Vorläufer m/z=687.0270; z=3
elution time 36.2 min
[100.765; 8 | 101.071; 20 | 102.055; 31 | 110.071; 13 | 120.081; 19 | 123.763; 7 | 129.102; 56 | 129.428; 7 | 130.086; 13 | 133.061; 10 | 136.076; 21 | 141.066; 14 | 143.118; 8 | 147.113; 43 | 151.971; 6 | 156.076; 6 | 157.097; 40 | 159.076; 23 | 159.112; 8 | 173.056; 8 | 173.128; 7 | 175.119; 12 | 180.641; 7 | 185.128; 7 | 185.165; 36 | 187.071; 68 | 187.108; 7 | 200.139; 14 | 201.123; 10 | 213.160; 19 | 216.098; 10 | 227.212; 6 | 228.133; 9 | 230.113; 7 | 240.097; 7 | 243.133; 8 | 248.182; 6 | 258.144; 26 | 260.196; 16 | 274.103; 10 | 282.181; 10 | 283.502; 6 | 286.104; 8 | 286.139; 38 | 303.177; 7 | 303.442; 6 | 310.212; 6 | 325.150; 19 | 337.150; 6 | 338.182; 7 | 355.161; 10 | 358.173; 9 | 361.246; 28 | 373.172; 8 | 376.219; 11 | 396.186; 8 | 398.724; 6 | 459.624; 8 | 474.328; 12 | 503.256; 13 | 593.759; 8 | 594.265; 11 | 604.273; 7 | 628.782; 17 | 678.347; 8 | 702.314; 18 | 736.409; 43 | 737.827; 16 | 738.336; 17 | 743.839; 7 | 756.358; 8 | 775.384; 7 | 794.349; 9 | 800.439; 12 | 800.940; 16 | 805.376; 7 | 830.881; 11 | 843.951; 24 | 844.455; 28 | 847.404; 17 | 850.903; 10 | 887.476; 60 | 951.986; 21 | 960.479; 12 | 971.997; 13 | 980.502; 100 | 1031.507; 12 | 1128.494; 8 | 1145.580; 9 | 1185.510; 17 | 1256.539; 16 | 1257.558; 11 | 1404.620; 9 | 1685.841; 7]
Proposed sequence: VGESSQTSDRPDNVIITLK
Conf.: 99%
Mods: none
Precursor error: -0.1 ppm
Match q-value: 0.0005
From protein: Probable conserved transmembrane protein (Rv0713, I6WZ58)
Taxon: Mycobacterium tuberculosis
Observed mass: 2058.059 Da
Order not shown by the fragments: T7-I15
Peak annotations: 147.11 is y1, 260.20 is y2, 361.25 is y3, 474.33 is y4, 736.41 is y13++, 800.44 is y14++, 843.95 is y15++, 887.48 is y16++, 951.99 is y17++, 980.50 is y18++, 157.10 is b2, 286.14 is b3, 373.17 is b4, 130.09 is y1-NH3, 972.00 is y18-NH3++, 355.16 is b4-H2O, 129.10 is a2, 258.14 is a3, 274.10 is int GES, 101.07 is immonium Q, 102.06 is immonium E, 800.94 is y14++ isotope, 844.46 is y15++ isotope

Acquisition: Species in the dataset: Homo sapiens and Mycobacterium tuberculosis H37Rv. Recorded for this sample: material: exhaled breath condensate; extract: total protein, trypsin digest. Cleaved with trypsin. Acquired on Q Exactive HF-X.